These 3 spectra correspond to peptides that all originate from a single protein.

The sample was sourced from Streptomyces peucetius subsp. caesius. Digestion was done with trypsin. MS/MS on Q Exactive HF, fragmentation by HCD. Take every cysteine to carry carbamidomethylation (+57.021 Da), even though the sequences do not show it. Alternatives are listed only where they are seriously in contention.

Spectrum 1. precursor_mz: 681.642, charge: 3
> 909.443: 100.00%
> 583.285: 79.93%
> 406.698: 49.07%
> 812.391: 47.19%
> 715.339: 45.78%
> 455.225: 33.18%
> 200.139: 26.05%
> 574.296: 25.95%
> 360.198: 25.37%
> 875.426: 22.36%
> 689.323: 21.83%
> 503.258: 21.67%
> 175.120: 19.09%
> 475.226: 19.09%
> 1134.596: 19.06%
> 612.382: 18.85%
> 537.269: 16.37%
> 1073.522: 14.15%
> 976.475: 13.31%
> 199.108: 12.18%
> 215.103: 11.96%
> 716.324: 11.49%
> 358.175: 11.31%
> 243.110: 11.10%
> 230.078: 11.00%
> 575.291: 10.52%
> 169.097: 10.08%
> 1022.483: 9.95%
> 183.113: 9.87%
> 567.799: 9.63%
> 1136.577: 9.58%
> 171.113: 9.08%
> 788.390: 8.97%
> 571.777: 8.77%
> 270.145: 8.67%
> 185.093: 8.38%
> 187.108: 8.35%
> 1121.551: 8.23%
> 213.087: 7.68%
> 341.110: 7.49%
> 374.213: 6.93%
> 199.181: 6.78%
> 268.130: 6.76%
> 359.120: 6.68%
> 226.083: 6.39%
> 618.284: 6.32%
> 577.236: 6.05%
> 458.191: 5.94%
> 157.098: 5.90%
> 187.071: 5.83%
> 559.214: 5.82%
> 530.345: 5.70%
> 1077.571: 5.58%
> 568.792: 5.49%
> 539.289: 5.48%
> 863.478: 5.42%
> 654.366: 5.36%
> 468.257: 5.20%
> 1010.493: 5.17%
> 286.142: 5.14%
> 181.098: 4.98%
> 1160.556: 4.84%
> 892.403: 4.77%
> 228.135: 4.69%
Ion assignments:
- y_8, 909.443
- y_7^2, 406.698
- y_7, 812.391
- y_6, 715.339
- y_8^2, 455.225
- y_4, 503.258
- y_1, 175.120
- b_2, 215.103
- y_6^2, 358.175
- DGG internal, 230.078
- a_2, 187.108
- y_3, 374.213
- DGGE internal, 359.120
- y_5, 618.284
- b_5, 458.191
- y_9, 1010.493
Proposed peptides:
* VDGGEFADNQTPPPDEQAR, 99%

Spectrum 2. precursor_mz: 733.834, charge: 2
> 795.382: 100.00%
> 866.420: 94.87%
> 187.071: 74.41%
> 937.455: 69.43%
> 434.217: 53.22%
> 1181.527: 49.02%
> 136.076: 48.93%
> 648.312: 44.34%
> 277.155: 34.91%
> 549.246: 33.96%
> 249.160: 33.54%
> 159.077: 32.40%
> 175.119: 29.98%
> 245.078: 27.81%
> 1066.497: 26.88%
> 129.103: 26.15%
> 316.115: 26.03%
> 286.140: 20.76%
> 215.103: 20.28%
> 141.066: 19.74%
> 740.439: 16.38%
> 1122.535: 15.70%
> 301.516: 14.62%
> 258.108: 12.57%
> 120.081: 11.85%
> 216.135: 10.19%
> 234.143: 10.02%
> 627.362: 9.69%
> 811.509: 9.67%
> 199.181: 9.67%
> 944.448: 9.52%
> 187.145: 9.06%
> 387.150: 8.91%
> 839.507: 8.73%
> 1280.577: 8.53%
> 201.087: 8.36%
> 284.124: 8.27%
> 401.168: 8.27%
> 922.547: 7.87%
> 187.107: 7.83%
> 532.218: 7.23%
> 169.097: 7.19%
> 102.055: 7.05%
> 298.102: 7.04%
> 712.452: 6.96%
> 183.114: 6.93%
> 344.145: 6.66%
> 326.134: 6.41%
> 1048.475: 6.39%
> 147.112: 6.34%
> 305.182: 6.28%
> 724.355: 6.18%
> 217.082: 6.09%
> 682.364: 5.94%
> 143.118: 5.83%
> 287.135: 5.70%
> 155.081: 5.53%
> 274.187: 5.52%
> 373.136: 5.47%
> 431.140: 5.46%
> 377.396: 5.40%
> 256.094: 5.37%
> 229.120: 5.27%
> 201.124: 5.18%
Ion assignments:
- y_6, 795.382
- y_7, 866.420
- b_2, 187.071
- y_8, 937.455
- y_3, 434.217
- y_10, 1181.527
- y_5, 648.312
- y_4, 549.246
- a_2, 159.077
- y_1, 175.119
- DE internal, 245.078
- y_9, 1066.497
- DEA internal, 316.115
- b_3, 286.140
- VD internal, 215.103
- immonium F, 120.081
- DEAA internal, 387.150
- EA internal, 201.087
- b_4, 401.168
- VD-CO internal, 187.107
- y_4-NH3, 532.218
- immonium E, 102.055
- DEA-H2O internal, 298.102
- EVD internal, 344.145
- EVD-H2O internal, 326.134
- DE-CO internal, 217.082
- y_2, 274.187
- EV internal, 229.120
- EV-CO internal, 201.124
Proposed peptides:
* GEVDEAAFVDCVR, 99%

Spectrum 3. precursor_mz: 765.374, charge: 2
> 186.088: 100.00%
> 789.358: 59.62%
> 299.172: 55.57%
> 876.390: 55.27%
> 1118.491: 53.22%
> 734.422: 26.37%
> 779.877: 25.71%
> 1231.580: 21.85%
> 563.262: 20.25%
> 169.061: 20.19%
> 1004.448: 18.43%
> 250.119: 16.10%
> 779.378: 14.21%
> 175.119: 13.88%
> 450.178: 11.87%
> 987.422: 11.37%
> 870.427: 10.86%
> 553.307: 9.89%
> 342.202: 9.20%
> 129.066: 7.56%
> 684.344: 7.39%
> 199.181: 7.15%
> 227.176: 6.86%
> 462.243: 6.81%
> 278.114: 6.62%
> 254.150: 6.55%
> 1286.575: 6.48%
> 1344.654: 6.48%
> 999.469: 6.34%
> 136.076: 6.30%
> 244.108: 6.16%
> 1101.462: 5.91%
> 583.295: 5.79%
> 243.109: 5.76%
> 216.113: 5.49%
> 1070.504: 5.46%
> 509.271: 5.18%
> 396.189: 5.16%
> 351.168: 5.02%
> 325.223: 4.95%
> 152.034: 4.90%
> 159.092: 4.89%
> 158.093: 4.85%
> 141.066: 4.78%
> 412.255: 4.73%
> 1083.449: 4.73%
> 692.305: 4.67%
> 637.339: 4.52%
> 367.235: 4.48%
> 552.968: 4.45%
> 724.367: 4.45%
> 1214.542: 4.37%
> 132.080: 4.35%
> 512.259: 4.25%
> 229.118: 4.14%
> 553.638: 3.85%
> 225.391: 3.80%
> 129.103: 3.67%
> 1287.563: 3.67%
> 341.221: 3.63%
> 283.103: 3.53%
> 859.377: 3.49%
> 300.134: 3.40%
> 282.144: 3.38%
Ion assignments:
- b_2, 186.088
- y_6, 789.358
- b_3, 299.172
- y_7, 876.390
- y_9, 1118.491
- y_10, 1231.580
- y_4, 563.262
- b_2-NH3, 169.061
- y_8, 1004.448
- y_3, 450.178
- y_8-NH3, 987.422
- LL-CO internal, 199.181
- LL internal, 227.176
- y_11, 1344.654
- y_9-NH3, 1101.462
- NQ internal, 243.109
- b_5-NH3, 509.271
- a_2, 158.093
- b_4, 412.255
- y_5, 692.305
- b_7-NH3, 724.367
- y_10-NH3, 1214.542
- LLN internal, 341.221
- b_3-NH3, 282.144
Proposed peptides:
* GQLLNQSPELRDC, 99%
Looks chimeric with: GWSEAEWTAAHER, 2+, precursor 765.34. Ions: y_1 175.119, b_2 244.108, y_4 512.259, y_5 583.295, y_6 684.344, y_7 870.427, y_8 999.469, y_9 1070.504, y_11 1286.575

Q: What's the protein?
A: SCO5389 family protein (OGH68_25140, A0ABY6IER8).

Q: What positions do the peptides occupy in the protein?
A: GEVDEAAFVDCVR (16-28), VDGGEFADNQTPPPDEQAR (47-65), GQLLNQSPELRDC (118-130).

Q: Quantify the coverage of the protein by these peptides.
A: The peptides cover 45 of the 130 residues, i.e. 35%.